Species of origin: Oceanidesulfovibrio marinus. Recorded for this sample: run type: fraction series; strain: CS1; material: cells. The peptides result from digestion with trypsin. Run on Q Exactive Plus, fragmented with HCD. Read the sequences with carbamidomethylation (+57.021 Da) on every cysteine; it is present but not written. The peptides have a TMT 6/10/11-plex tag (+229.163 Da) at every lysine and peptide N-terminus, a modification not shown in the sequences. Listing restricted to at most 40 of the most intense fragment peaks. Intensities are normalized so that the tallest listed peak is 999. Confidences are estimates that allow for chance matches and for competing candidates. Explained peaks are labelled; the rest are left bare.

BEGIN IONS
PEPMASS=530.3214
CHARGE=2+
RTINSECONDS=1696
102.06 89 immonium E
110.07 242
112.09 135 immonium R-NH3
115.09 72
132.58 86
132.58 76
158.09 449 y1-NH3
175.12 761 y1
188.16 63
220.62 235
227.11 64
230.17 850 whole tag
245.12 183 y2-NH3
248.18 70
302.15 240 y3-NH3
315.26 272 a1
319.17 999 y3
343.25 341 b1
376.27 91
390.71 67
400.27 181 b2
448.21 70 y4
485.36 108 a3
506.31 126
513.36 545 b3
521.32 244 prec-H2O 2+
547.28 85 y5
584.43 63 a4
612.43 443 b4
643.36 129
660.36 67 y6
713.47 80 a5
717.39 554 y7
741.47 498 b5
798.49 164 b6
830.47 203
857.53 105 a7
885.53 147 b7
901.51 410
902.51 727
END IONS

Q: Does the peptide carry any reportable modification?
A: No, there is none to report.

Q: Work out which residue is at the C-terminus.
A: Arginine, symbol R.

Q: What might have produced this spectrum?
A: LGLVEGSR - 0.99

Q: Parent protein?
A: Molybdenum-pterin-binding protein (DQK91_11315, A0A6P1ZGM8), residues 295 to 302.

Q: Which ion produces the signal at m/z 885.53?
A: That's b7 at m/z 885.53, in other words the first 7 residues (LGLVEGS), charge 1+.

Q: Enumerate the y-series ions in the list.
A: y1, y3, y4, y5, y6 and y7.